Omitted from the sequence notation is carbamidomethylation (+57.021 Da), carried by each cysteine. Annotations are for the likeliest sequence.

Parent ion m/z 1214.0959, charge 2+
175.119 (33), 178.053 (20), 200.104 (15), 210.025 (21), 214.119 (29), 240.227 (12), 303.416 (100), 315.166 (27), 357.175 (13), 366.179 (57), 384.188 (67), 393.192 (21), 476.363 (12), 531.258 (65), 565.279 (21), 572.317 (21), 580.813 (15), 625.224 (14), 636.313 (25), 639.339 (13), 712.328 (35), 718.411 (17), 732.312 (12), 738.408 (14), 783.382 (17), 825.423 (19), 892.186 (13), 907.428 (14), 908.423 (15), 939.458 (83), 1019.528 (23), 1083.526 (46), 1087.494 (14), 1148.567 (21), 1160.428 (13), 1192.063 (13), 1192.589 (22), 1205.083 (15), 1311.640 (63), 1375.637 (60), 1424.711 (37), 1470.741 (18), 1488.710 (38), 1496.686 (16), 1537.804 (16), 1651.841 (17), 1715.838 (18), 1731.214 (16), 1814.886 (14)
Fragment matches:
ion	m/z
y1	175.119
AQ internal	200.104
b2	214.119
b3	315.166
b4-H2O	384.188
y3	393.192
b5-H2O	531.258
y5	565.279
y6-CH4SO	572.317
y6	636.313
b6	712.328
y7	783.382
b8	939.458
y10-CH4SO	1019.528
y10	1083.526
y20-NH3++	1148.567
precursor-H2O++	1205.083
y12-CH4SO	1311.640
y12	1375.637
y13-CH4SO	1424.711
y13	1488.710
y14-CH4SO	1537.804
y15-CH4SO	1651.841
y15	1715.838
Peptide: (carb)-AVTSFYNLIYEAQTFATAM(ox)AR, 0.90
Mods: carbamylation on the N-terminus and oxidation on M19
Chemical formula: C109H163N27O34S
Theoretical neutral mass: 2426.1576 Da
Precursor error: +8.1 ppm
Share of listed intensity explained: 62%
Bonds covered: 11 of 20
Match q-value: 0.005
Protein match: Uncharacterized protein (NITINOP_0868, A0A0S4KN20)
Observed mass: 2426.177 Da

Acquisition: The sample originates from Candidatus Nitrospira inopinata. Digestion of the proteins employed trypsin. Spectra were recorded on Q Exactive HF using HCD fragmentation.